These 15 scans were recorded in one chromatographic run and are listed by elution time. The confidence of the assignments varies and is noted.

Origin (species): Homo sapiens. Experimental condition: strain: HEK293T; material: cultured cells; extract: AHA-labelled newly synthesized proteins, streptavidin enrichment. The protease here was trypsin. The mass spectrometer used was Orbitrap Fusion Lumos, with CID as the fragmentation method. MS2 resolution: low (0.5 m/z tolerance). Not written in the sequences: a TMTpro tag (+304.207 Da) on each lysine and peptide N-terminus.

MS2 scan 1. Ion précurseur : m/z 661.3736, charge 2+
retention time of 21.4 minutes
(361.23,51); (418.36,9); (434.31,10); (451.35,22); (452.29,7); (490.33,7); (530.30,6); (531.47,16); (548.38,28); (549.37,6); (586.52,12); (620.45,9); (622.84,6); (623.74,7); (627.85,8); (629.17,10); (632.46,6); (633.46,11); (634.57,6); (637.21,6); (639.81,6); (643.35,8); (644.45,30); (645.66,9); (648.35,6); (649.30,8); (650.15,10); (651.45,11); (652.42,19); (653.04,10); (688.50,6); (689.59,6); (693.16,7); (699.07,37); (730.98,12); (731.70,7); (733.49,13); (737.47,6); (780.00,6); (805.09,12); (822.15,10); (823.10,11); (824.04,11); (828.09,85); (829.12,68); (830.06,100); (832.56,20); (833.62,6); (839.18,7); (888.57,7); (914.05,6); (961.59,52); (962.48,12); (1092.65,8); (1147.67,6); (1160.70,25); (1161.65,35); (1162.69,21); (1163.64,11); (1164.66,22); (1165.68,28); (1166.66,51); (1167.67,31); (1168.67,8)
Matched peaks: y2 at 361.23 | b1 at 434.31 | y3 at 490.33 | b3 at 620.45 | precursor-H2O^2+ at 652.42 | b4 at 733.49 | b5 at 832.56 | b5 isotope at 833.62 | y7 at 888.57 | b6 at 961.59 | b6 isotope at 962.48 | b7 at 1147.67
Sequence: ESVLVEWR
Reliability: fairly high
Monoisotopic mass: 1320.7362 Da
Precursor neutral mass: 1320.733 Da

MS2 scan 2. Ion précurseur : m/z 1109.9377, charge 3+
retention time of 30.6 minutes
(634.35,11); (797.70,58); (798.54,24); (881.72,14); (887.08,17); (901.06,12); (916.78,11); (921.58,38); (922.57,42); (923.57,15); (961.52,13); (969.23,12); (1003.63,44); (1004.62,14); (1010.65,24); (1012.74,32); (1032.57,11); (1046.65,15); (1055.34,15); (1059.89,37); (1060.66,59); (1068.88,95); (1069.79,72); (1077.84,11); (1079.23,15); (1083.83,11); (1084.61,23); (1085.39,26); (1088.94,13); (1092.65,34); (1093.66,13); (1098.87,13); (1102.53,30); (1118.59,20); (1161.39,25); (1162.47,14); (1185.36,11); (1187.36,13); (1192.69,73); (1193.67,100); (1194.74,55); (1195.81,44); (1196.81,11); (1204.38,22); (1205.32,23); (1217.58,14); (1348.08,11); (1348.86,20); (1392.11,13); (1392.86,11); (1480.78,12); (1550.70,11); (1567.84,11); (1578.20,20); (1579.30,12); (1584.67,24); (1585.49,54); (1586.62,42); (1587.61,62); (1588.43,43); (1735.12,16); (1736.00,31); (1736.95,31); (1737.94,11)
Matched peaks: b3 at 634.35 | b9^2+ at 797.70 | b11^2+ at 881.72 | y8 at 921.58 | b6 at 961.52 | b7 at 1032.57 | b15^2+ at 1068.88 | y18^2+ at 1084.61 | y11 at 1192.69 | b18^2+ at 1204.38 | y23^2+ at 1348.08 | y13 at 1392.86 | y17 at 1735.12
Sequence: NQSPTEAEKPASSSLPSSPPPQLLTR
Reliability: fairly high
Monoisotopic mass: 3326.7967 Da
Precursor neutral mass: 3326.791 Da

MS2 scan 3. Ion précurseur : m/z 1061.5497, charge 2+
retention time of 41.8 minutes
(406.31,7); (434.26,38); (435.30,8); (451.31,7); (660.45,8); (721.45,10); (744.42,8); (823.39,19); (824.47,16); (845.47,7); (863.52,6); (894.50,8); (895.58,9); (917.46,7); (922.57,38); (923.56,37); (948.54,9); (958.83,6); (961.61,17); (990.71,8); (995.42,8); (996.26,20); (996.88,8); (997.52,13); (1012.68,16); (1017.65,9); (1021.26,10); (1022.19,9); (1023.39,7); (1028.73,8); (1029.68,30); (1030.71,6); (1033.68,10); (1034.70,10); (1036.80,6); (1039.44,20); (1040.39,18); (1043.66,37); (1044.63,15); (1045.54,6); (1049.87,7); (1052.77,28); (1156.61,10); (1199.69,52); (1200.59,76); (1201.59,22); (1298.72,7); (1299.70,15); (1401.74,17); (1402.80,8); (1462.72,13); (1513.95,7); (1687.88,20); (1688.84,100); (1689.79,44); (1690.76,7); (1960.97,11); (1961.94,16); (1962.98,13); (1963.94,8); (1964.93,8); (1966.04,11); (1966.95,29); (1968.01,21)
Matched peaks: b4 at 721.45 | y6 at 744.42 | y7 at 845.47 | b7-H2O at 948.54 | precursor-H2O^2+ at 1052.77 | y10 at 1156.61 | y13 at 1401.74 | y13 isotope at 1402.80
Sequence: GMIDGSTPTITPNPNFR
Reliability: medium
Runners-up: EPEYVPWTATSGPGGIR as its M+1 isotope (very low)
More than one peptide fits the precursor and some of the fragments.
Precursor neutral mass: 2121.085 Da

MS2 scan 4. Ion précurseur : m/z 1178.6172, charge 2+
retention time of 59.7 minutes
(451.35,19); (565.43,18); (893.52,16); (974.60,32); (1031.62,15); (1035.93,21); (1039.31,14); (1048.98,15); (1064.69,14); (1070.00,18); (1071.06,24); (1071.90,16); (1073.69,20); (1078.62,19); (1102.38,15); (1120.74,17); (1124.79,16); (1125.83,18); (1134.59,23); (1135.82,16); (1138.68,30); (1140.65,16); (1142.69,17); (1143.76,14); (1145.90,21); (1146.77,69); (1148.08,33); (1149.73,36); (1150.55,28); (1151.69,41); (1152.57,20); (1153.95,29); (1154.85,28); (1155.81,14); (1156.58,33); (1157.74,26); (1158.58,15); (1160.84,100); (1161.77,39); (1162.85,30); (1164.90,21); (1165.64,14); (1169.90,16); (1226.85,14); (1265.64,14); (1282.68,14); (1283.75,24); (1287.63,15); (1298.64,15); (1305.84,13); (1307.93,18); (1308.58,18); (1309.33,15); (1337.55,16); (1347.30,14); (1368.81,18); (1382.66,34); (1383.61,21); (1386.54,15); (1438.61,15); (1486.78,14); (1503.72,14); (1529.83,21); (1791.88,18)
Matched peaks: y1 at 451.35 | y2 at 565.43 | y5 at 974.60 | y6 at 1073.69 | b7 at 1120.74 | precursor-H2O^2+ at 1169.90 | b8-H2O at 1265.64 | b8 at 1283.75 | b9 at 1382.66 | b9 isotope at 1383.61 | b10 at 1529.83 | b12 at 1791.88
Sequence: IQDEQTTYVFFDNK
Reliability: fairly high
Monoisotopic mass: 2355.2244 Da
Precursor neutral mass: 2355.220 Da

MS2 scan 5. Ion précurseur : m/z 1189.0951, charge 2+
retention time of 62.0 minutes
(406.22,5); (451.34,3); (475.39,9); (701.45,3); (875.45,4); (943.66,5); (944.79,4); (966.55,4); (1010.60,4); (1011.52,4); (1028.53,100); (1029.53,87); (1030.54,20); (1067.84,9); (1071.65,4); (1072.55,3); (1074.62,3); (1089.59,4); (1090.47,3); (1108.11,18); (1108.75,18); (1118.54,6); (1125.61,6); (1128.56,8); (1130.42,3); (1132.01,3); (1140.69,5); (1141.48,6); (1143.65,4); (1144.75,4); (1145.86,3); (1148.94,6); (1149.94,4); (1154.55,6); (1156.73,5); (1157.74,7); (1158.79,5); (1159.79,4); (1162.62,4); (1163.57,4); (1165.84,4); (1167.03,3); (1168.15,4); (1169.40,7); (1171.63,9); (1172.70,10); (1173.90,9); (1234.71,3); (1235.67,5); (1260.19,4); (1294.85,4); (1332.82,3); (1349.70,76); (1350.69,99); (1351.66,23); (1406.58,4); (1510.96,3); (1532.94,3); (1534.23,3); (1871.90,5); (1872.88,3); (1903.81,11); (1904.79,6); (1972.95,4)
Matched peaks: y4 at 406.22 | b2 at 475.39 | b4 at 701.45 | b6 at 943.66 | b6 isotope at 944.79 | y10-H2O at 1010.60 | y10-NH3 at 1011.52 | y10 at 1028.53 | b7 at 1071.65 | b7 isotope at 1072.55 | y11-H2O at 1125.61 | y11 at 1143.65 | b8 at 1234.71 | b9-NH3 at 1332.82 | b9 at 1349.70
Sequence: GIPELEQYDPPELADSSGR
Reliability: fairly high
Monoisotopic mass: 2376.1770 Da
Precursor neutral mass: 2376.176 Da

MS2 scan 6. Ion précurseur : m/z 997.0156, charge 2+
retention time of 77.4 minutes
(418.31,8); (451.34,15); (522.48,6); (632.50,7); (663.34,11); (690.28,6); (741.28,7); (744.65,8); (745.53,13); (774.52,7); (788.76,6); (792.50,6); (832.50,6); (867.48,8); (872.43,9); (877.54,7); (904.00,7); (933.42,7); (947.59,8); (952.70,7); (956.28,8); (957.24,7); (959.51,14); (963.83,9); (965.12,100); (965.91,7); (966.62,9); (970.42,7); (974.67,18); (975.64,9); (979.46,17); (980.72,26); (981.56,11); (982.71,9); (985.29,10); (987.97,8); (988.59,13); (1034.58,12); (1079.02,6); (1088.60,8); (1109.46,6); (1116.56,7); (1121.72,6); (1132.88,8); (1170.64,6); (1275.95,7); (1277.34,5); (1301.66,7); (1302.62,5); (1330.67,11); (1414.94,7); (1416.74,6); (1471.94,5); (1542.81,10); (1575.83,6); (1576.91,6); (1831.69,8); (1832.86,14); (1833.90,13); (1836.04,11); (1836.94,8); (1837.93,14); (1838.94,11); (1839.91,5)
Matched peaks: b4 at 663.34 | y9 at 741.28 | b5-H2O at 774.52 | b5 at 792.50 | a6 at 877.54 | y11 at 959.51 | precursor-H2O^2+ at 987.97 | b7 at 1034.58 | y12 at 1088.60 | y14 at 1330.67
Sequence: TAADELEAFLGGGAPGGR
Reliability: fairly high
Monoisotopic mass: 1992.0237 Da
Precursor neutral mass: 1992.017 Da

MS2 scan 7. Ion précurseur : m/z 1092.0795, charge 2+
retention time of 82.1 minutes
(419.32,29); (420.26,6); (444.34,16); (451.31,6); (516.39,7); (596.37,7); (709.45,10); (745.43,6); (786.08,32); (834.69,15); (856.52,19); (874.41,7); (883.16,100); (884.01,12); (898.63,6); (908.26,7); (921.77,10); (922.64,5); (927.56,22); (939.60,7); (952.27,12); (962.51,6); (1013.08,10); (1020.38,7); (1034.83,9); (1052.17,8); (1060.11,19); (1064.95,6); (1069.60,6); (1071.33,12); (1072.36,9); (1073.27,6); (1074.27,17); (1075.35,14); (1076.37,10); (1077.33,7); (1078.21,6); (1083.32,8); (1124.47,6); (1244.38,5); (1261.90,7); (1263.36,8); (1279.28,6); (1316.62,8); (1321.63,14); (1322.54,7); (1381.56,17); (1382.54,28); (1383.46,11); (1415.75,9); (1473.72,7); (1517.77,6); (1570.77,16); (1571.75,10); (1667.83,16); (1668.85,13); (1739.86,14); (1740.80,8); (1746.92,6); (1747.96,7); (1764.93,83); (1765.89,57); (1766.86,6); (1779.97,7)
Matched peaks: b1 at 419.32 | b1 isotope at 420.26 | y4 at 444.34 | b2 at 516.39 | b3-NH3 at 596.37 | y6 at 745.43 | y13^2+ at 786.08 | y14^2+ at 834.69 | y7-H2O at 856.52 | y7 at 874.41 | y15^2+ at 883.16 | precursor-H2O^2+ at 1083.32 | y12 at 1473.72 | y13 at 1570.77 | y13 isotope at 1571.75 | y14 at 1667.83 | y14 isotope at 1668.85 | b12 at 1739.86 | b12 isotope at 1740.80 | y15-H2O at 1746.92 | y15 at 1764.93 | y15 isotope at 1765.89 | b13-NH3 at 1779.97
Sequence: NPPPPINFQEWDGLVR
Reliability: high
Monoisotopic mass: 2182.1496 Da
Precursor neutral mass: 2182.144 Da

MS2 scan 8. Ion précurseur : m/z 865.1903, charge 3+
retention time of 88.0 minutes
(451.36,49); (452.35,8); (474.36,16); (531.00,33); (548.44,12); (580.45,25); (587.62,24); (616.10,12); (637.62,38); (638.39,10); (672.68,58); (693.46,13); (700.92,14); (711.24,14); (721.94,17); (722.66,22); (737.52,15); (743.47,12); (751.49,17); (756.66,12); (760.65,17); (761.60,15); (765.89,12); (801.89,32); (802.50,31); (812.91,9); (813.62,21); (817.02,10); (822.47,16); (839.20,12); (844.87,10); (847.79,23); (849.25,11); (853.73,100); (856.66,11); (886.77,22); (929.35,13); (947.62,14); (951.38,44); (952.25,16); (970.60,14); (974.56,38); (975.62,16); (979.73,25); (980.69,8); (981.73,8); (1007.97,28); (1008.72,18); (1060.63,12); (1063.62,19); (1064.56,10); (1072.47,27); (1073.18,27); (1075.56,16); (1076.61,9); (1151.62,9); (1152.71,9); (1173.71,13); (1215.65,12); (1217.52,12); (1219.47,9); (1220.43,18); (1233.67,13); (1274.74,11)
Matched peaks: y1 at 451.36 | y1 isotope at 452.35 | y2 at 580.45 | b6^2+ at 616.10 | b7^2+ at 672.68 | y3 at 693.46 | b8^2+ at 721.94 | b1 at 737.52 | b9^2+ at 765.89 | y4 at 822.47 | b11^2+ at 886.77 | y14^2+ at 929.35 | b12^2+ or y5 at 951.38 | b4-H2O at 970.60 | b13^2+ at 1007.97 | b14^2+ at 1072.47 | y7 at 1151.62
Sequence: KPPGELLVSLEELEK
Reliability: high
Monoisotopic mass: 2592.5560 Da
Precursor neutral mass: 2592.549 Da

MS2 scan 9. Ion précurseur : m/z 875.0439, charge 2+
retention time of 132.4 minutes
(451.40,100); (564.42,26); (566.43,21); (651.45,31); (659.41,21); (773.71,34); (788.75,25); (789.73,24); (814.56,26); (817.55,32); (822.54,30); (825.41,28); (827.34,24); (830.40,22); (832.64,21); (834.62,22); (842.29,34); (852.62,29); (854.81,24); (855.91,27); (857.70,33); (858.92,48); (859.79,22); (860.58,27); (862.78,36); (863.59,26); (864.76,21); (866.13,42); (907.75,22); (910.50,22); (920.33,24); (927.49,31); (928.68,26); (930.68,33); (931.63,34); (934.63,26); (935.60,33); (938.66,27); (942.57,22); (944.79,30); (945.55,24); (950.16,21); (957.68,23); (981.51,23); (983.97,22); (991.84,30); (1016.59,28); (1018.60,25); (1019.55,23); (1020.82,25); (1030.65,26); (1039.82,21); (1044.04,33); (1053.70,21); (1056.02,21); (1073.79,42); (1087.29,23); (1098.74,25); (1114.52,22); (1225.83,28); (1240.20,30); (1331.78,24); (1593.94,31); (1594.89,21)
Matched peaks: y1 at 451.40 | y2 at 564.42 | y3 at 651.45 | b3 at 659.41 | y4 at 814.56 | b4 at 822.54 | precursor-H2O^2+ at 866.13 | y5 at 927.49 | b5 at 935.60 | b6 at 1098.74 | y8 at 1331.78
Sequence: LLQYLYSLK
Reliability: high
Monoisotopic mass: 1748.0733 Da
Precursor neutral mass: 1748.073 Da

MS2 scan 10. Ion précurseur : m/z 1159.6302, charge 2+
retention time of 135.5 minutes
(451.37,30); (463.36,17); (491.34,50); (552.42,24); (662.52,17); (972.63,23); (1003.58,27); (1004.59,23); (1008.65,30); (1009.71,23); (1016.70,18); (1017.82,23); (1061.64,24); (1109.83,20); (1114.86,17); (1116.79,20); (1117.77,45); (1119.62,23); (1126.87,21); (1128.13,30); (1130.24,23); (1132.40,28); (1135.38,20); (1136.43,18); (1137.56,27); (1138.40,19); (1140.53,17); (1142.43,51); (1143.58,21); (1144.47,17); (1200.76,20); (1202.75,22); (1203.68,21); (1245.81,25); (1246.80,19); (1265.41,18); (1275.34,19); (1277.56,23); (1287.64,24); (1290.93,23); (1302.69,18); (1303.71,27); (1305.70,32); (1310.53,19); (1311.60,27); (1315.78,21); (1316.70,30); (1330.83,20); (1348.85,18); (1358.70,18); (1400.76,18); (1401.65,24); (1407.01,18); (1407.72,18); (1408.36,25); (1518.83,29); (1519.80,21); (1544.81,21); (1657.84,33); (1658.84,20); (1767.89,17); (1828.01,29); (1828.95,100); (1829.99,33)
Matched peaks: y1 at 451.37 | a1 at 463.36 | b1 at 491.34 | y2 at 552.42 | b6 at 1003.58 | y6 at 1016.70 | b7 at 1116.79 | y7 at 1202.75 | y7 isotope at 1203.68 | b8 at 1302.69 | y8 at 1315.78 | y13 at 1828.01
Sequence: WPNVSDIWSTYLTK
Reliability: fairly high
Monoisotopic mass: 2317.2604 Da
Precursor neutral mass: 2317.246 Da

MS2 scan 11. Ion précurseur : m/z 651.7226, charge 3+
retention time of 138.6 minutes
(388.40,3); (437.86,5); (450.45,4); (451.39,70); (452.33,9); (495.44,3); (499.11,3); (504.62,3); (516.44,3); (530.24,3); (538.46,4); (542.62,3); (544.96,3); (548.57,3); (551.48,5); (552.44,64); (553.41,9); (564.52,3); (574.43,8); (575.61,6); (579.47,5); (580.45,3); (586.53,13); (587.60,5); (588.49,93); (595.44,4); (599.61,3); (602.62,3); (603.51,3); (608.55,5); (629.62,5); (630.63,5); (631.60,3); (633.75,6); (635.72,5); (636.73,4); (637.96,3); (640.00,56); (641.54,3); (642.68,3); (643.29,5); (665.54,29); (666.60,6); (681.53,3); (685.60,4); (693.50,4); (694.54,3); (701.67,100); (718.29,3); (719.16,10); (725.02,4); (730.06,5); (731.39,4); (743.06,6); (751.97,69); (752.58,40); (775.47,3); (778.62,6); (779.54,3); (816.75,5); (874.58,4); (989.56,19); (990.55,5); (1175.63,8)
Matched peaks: b5^2+ at 437.86 | y1 at 451.39 | y1 isotope at 452.33 | y2 at 552.44 | y2 isotope at 553.41 | b7^2+ at 588.49 | y3 at 665.54 | y3 isotope at 666.60 | b9^2+ at 701.67 | y9^2+ at 719.16 | b10^2+ at 751.97 | y4 at 778.62 | y4 isotope at 779.54 | b5 at 874.58 | b6 at 989.56 | b6 isotope at 990.55 | b7 at 1175.63
Sequence: VLEEVDWLITK
Reliability: high
Monoisotopic mass: 1952.1480 Da
Precursor neutral mass: 1952.146 Da

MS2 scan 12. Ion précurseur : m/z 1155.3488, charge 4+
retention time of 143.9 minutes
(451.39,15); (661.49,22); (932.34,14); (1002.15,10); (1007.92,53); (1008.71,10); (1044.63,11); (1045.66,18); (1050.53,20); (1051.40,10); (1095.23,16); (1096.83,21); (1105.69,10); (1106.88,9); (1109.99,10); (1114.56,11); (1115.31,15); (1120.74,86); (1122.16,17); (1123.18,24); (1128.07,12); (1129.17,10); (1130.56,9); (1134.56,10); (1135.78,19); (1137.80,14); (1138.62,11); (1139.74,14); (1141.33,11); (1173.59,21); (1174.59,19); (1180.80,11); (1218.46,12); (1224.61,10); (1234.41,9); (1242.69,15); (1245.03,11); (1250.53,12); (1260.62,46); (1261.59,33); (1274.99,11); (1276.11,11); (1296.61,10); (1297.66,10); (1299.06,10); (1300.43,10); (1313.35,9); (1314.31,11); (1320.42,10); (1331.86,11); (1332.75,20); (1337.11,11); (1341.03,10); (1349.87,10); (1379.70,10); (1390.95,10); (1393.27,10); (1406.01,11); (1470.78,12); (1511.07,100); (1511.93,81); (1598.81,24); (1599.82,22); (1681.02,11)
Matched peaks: y1 at 451.39 | y3 at 661.49 | y20^3+ at 1007.92 | b6 at 1045.66 | y21^3+ at 1050.53 | y13^2+ at 1096.83 | y23^3+ at 1120.74 | b7 at 1173.59 | b7 isotope at 1174.59 | b8-H2O at 1242.69 | b8 at 1260.62 | b8 isotope at 1261.59 | y16^2+ at 1274.99 | y18^2+ at 1406.01 | b10 at 1470.78 | y20^2+ at 1511.07 | b11 at 1598.81 | b11 isotope at 1599.82
Sequence: GYEDYLQSPLQPLM(ox)DNLESQTYEVFEKDPIK
Reliability: fairly high
Monoisotopic mass: 4617.3658 Da
Precursor neutral mass: 4617.366 Da

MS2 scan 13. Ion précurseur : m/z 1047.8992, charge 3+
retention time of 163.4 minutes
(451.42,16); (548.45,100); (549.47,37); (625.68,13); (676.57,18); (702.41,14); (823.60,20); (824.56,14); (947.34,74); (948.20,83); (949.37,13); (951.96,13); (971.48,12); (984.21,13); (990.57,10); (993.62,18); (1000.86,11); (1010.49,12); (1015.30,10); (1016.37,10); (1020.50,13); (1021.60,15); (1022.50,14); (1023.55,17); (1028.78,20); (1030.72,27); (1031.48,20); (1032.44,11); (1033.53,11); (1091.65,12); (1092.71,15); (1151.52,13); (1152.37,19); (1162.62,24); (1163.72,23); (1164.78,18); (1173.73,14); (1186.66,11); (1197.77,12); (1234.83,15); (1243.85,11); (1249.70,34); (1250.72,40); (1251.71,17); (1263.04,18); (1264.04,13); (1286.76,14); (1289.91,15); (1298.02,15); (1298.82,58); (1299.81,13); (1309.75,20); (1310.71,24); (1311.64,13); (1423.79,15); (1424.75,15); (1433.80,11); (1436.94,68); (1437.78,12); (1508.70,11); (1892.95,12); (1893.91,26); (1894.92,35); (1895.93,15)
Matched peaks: y1 at 451.42 | y2 at 548.45 | y2 isotope at 549.47 | y9^2+ at 625.68 | y4 at 676.57 | y5 at 823.60 | b15^2+ at 947.34 | y15^2+ at 990.57 | b7 at 1020.50 | y7 at 1023.55 | b8 at 1091.65 | b9 or y19^2+ at 1162.62 | y9 at 1249.70 | y21^2+ at 1263.04 | b22^2+ or y22^2+ at 1298.02 | b10 at 1309.75 | b15 at 1892.95
Sequence: ELAAEMAAAFLNENLPESIFGAPK
Reliability: high
Monoisotopic mass: 3140.6713 Da
Precursor neutral mass: 3140.676 Da

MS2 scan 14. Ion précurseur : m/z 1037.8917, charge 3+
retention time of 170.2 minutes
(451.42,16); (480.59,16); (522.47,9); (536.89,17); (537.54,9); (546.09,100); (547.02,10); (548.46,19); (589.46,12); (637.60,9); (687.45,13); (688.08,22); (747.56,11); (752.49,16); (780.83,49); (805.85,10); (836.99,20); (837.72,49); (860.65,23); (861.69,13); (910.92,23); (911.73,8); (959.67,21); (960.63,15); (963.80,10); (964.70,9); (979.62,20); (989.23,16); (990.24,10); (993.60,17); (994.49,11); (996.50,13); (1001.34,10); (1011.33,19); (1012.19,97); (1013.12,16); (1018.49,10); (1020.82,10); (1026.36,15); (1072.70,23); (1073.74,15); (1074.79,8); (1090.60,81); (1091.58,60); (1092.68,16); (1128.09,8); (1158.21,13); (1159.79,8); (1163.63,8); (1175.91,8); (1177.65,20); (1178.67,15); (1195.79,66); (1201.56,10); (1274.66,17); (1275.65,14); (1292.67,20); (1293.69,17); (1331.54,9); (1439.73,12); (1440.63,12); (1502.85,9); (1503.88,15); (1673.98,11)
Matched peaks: y1 at 451.42 | y2 at 522.47 | y8^2+ at 546.09 | y9^2+ at 589.46 | b4 at 747.56 | y4 at 752.49 | b12^2+ at 780.83 | b13^2+ at 836.99 | b5 at 860.65 | b5 isotope at 861.69 | b6 at 959.67 | b6 isotope at 960.63 | y7 at 993.60 | y7 isotope at 994.49 | y17^2+ at 1020.82 | b7 at 1072.70 | b7 isotope at 1073.74 | y8 at 1090.60 | y8 isotope at 1091.58 | b19-H2O^2+ at 1128.09 | b8 at 1159.79 | y9 at 1177.65 | y9 isotope at 1178.67 | y10-H2O or b9 at 1274.66 | y10 at 1292.67 | y10 isotope at 1293.69 | b23^2+ at 1331.54 | y11 at 1439.73 | y11 isotope at 1440.63 | b11 at 1502.85
Sequence: TDLLIVLSDVEGLFDSPPGSDDAK
Reliability: high
Monoisotopic mass: 3110.6520 Da
Precursor neutral mass: 3110.653 Da

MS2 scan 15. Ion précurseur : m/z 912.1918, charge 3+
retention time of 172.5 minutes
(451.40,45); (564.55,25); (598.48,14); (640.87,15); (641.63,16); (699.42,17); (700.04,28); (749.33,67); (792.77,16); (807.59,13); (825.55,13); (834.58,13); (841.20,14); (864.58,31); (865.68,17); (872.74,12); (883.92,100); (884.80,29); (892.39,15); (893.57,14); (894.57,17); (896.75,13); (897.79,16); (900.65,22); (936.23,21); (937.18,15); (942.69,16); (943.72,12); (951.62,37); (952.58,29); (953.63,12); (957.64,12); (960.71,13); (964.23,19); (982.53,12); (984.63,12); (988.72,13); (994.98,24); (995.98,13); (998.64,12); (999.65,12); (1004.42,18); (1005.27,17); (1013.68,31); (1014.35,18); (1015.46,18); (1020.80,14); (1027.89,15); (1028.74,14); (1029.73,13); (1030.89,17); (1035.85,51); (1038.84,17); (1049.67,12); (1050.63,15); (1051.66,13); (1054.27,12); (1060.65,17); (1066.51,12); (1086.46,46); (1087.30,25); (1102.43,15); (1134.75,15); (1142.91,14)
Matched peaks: y1 at 451.40 | y2 at 564.55 | b10^2+ at 699.42 | b11^2+ at 749.33 | b12^2+ at 792.77 | y4 at 807.59 | y5 at 864.58 | y5 isotope at 865.68 | b14-H2O^2+ at 883.92 | b15^2+ at 936.23 | y6 at 951.62 | y6 isotope at 952.58 | y7 at 1050.63 | y7 isotope at 1051.66 | b18^2+ at 1086.46
Sequence: ELAALFYSVVVSTVSGNELK
Reliability: fairly high
Monoisotopic mass: 2733.5450 Da
Precursor neutral mass: 2733.554 Da